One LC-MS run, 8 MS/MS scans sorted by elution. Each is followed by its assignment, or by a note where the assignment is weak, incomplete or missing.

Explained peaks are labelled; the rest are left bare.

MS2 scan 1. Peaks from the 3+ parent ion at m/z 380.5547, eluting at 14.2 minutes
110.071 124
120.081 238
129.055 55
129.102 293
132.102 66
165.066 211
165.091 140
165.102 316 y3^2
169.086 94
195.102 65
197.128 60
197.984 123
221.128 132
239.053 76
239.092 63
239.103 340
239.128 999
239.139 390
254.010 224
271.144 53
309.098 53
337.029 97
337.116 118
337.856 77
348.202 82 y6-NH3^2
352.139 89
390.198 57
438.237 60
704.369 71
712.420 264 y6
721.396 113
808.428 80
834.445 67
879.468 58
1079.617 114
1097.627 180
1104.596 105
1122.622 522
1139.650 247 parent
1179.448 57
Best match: RRDNRLRGP (fairly confident)
PTMs: none | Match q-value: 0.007

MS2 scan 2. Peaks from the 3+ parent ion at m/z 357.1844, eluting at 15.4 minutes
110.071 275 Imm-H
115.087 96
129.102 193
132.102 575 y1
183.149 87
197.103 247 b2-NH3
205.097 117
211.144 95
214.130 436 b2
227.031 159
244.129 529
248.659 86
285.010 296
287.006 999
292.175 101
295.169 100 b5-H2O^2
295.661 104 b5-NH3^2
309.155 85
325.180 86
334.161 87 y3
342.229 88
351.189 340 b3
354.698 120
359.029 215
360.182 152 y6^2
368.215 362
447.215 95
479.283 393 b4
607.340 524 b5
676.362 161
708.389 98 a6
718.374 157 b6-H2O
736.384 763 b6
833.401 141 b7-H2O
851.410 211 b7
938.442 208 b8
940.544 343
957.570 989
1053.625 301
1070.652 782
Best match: GRHKQEDSL (confident)
PTMs: none | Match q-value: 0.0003

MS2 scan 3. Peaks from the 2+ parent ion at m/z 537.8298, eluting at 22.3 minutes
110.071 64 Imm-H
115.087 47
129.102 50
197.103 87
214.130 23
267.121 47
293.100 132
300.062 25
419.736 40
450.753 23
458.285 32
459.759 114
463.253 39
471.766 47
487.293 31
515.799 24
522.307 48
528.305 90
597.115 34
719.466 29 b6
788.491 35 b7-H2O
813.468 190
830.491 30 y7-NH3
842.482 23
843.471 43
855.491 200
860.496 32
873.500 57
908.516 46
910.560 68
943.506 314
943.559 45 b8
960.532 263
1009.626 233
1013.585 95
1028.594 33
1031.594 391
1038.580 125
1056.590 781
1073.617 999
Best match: ARKHIISHL (fairly confident)
PTMs: none | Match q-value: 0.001

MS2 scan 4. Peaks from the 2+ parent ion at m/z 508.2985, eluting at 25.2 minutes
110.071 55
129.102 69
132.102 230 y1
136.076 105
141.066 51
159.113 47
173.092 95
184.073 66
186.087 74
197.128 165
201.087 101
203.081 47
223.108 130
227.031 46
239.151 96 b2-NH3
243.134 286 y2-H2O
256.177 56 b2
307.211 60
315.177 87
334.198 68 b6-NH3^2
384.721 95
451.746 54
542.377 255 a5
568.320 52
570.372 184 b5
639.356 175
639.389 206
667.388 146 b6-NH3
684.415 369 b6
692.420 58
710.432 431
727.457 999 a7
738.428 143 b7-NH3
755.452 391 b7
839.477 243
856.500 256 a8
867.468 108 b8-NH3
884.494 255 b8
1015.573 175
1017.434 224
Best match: VRKSVNAEL (confident)
PTMs: none | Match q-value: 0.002

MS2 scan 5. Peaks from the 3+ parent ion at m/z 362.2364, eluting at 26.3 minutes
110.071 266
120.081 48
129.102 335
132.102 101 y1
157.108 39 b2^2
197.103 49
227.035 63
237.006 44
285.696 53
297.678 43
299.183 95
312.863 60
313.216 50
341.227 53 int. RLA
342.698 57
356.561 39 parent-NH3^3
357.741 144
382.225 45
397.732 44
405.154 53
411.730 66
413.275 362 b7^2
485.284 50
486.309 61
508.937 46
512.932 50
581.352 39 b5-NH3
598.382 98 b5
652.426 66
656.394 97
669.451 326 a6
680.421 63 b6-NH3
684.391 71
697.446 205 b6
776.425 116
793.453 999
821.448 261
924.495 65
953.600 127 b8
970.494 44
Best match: RRLATVKQL (confident)
PTMs: none | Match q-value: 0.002

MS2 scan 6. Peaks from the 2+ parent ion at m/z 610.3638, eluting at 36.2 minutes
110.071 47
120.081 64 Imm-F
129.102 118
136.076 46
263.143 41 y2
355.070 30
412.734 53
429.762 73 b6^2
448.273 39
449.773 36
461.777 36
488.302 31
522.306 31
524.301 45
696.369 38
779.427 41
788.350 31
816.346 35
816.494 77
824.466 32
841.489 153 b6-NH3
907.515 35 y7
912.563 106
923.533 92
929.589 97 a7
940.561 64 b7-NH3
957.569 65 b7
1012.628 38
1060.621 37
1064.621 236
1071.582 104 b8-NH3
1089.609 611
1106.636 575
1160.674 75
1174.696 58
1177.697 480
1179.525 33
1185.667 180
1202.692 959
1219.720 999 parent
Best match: RRRNFKVMI (fairly confident)
PTMs: none | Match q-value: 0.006

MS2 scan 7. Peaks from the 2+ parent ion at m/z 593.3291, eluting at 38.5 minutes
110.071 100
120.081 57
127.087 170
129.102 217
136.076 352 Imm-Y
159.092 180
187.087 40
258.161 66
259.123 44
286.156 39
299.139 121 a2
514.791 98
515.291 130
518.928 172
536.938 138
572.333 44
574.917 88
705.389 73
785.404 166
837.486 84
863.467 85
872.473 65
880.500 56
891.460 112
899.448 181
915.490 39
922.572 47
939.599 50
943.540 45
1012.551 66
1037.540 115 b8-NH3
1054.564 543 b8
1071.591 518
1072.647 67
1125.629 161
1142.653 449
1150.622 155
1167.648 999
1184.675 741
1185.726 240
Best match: YYTKLEQKL (doubtful)

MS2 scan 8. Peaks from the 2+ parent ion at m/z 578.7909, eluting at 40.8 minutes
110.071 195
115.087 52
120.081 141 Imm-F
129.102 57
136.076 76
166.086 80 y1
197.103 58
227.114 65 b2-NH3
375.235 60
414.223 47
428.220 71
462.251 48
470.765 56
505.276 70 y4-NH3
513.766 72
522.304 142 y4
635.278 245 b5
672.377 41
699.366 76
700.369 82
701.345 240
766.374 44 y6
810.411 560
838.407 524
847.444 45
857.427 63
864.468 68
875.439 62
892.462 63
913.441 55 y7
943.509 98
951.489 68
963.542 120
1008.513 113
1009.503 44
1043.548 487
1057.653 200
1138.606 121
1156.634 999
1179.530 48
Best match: SRFEDVRTF (fairly confident)
PTMs: none | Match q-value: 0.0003

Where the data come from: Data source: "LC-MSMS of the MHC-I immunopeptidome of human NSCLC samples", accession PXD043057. Biological source: Homo sapiens. Recorded for this sample: material: lung tumor tissue; clinical group: non-small cell lung carcinoma; extract: MHC class I immunoprecipitation (W6/32), eluted peptides. Peptides analyzed as is, no protease digest. Mass spectrometer: orbitrap.